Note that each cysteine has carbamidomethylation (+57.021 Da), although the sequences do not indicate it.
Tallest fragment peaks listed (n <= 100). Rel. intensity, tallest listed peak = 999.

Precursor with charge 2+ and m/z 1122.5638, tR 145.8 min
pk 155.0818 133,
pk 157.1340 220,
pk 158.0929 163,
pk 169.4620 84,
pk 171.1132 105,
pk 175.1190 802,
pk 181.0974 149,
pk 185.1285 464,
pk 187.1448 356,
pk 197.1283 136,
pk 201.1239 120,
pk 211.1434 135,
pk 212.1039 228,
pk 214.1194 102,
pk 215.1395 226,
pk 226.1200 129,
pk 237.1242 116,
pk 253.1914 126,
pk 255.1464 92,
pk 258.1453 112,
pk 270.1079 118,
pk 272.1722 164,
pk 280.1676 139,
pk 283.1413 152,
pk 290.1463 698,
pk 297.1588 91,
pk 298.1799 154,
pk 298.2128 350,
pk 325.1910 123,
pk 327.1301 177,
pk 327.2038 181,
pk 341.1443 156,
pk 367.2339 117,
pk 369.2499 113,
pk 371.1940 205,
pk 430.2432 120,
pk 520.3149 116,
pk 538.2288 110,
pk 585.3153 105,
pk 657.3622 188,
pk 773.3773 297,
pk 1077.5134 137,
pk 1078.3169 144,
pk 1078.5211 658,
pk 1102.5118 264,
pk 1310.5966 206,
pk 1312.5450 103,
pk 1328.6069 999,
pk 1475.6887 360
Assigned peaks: 175.1190 y1 +R | 290.1463 y2 +D | 773.3773 y7 | 1102.5118 y11 | 1328.6069 y13 +PE | 1475.6887 y14 +F | 185.1285 b2 +AL | 298.2128 b3 +L | 369.2499 b4 +A | 158.0929 y1-NH3 | 1310.5966 y13-H2O | 1078.5211 y21-NH3(2+) | 157.1340 a2 | 187.1448 int TL-CO | 197.1283 int TL-H2O | 201.1239 int LS | 211.1434 int PL | 215.1395 int TL | 226.1200 int QP | 283.1413 int GQP | 371.1940 int LAAD
Best match: ALLAADTLFPEGSGQPLSADDR
P(correct): 90%
Other possibilities: n/a
Chemical formula: C97H154N26O35 | Theoretical neutral mass: 2243.1070 Da | Precursor mass error: +2.7 ppm | Intensity explained: 66% | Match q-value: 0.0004 | Protein match: Flagellar radial spoke protein 2 (RSP2, Q6UBQ3) | Location: 288-309 | Precursor neutral mass: 2243.113 Da | Order not fixed by the main ion series: A1-L2, A5-L8, P10-E11, G12-Q15, P16-D20

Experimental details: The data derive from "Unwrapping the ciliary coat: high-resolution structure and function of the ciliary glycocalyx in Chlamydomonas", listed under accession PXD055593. Sample origin: Chlamydomonas reinhardtii. The study characterises the ciliary glycocalyx of Chlamydomonas reinhardtii, whose main component is the mucin-like glycoprotein FMG1B, using cryo-EM, cryo-ET and proteomics, and compares wild type with fmg1b and fmg1a-fmg1b mutants. The runs deposited here are in-source CID LC-MS/MS analyses of isolated cilia from the wild-type strain, used to identify N-glycosites of FMG1B. The sample: strain: M32; genotype: wild type; material: isolated cilia. Proteolysis was carried out with trypsin. Instrument and fragmentation method: Q Exactive HF, HCD.